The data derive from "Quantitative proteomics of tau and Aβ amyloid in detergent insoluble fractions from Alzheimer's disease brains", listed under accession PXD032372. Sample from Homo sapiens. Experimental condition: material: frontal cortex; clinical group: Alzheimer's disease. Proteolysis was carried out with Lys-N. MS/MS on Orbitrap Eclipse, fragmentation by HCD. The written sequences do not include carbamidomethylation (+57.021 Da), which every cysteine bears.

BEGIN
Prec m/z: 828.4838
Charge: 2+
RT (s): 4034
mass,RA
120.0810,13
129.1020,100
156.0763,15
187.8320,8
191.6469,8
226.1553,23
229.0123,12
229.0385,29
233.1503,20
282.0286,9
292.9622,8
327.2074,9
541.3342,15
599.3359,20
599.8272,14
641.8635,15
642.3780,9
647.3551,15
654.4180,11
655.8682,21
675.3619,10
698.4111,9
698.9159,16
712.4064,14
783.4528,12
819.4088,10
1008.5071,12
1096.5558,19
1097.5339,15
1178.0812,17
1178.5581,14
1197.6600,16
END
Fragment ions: 226.1553 -> b2; 233.1503 -> y2; 327.2074 -> b3; 541.3342 -> b5; 599.3359 -> b11++; 647.3551 -> b12-NH3++; 654.4180 -> b6; 655.8682 -> b12++; 712.4064 -> b13++; 783.4528 -> b7; 1197.6600 -> b11
Interpretation: KPTTIIEKNGDILTL - almost certain, 99%
Modified residues: none
Cleavages seen: 8 of 14
From protein: Fatty acid-binding protein, heart (FABP3, P05413)
Position in protein: 38-52
Species: Homo sapiens
Observed mass: 1654.953 Da
Order taken from the database: K1-P2, T4-I5, K8-D11, T14-L15